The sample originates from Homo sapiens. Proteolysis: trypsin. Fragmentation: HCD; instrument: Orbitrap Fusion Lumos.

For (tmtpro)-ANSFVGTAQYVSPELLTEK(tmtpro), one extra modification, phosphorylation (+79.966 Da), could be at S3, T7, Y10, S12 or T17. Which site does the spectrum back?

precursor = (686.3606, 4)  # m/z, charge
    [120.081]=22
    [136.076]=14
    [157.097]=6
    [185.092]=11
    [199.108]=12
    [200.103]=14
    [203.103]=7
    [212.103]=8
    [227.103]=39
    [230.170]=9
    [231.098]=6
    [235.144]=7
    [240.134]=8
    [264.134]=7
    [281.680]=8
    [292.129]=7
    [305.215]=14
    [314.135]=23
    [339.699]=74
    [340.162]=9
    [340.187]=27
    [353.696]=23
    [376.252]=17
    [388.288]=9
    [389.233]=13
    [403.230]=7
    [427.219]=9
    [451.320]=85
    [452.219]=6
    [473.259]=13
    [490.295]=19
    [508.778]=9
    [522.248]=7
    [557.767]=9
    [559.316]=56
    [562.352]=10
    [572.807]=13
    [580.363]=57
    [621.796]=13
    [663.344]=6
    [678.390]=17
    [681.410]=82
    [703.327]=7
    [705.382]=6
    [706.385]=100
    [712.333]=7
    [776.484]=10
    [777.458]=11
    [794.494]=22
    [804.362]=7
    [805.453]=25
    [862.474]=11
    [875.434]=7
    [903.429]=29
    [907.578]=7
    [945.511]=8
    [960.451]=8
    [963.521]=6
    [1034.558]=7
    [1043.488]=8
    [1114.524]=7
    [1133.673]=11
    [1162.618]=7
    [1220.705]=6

Modification site S3, peptide (tmtpro)-ANS(ph)FVGTAQYVSPELLTEK(tmtpro). Take b4 at 804.362, b5 at 903.429 and b6 at 960.451: this evidence fits S3 and not T7. Take b4 at 804.362, b5 at 903.429 and b6 at 960.451: this evidence fits S3 and not Y10. Placement on S3 fits b4 at 804.362, b5 at 903.429 and b6 at 960.451; placement on S12 does not.

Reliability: 0.99
Peaks accounted for: b4-H3PO4 at 706.385; y1 at 451.320; y3 at 681.410; y2 at 580.363; b3-H3PO4 at 559.316; int. PE at 227.103; b5 at 903.429; int. PEL at 340.187; b5-H3PO4 at 805.453; int. SPE at 314.135; immonium F at 120.081; y4 at 794.494; b2 at 490.295; b1 at 376.252; immonium Y at 136.076; int. AQ at 200.103; intact tag at 305.215; int. PE-CO at 199.108; int. SP at 185.092; y7 at 1133.673; b6-H3PO4 at 862.474; y4-H2O at 776.484; y2-H2O at 562.352; int. SPEL at 427.219; b6 at 960.451; y2-H2O 2+ at 281.680; b7-H2O at 1043.488; int. TE-CO at 203.103; int. QY-CO at 264.134; int. QY at 292.129; b8-H3PO4 at 1034.558; b9-H3PO4 at 1162.618; y5 at 907.578; a5 at 875.434; b8-H2O at 1114.524; b4 at 804.362; int. VG at 157.097; y8 at 1220.705; int. TE at 231.098; b7-H3PO4 at 963.521